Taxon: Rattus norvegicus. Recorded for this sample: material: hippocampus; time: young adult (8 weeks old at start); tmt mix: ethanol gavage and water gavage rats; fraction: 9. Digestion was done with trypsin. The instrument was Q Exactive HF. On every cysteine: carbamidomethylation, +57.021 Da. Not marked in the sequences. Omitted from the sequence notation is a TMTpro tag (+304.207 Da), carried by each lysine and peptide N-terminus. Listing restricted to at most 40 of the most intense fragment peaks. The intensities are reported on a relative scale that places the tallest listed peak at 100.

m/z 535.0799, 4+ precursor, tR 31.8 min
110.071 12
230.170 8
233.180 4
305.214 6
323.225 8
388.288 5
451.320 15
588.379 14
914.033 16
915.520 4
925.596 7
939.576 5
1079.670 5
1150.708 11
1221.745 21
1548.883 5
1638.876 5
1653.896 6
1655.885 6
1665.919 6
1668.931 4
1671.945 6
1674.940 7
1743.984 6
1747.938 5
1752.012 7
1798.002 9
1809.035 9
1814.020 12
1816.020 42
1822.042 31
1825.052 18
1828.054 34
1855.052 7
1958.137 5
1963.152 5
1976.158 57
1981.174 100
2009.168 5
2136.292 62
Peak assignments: y1 +K 451.320; b3 +SKD 939.576; whole tag 305.214
Shortlist:
#1 SKDKEEGK (prob. 90%)
Modified residues: only the fixed ones; Formula: C69[13C]28H165N15[15N]8O28; Calculated mass: 2136.2897 Da; Matched intensity: 4%; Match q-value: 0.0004; Taxon: Rattus norvegicus; Stretches of unproven order: S1-D3, K4-G7
Another precursor seems to contribute: STKPGAAPTEHK [z=4] - y2 588.379; y5 915.520; b3 925.596; b5 1079.670; b6 1150.708; b7 1221.745; b10 1548.883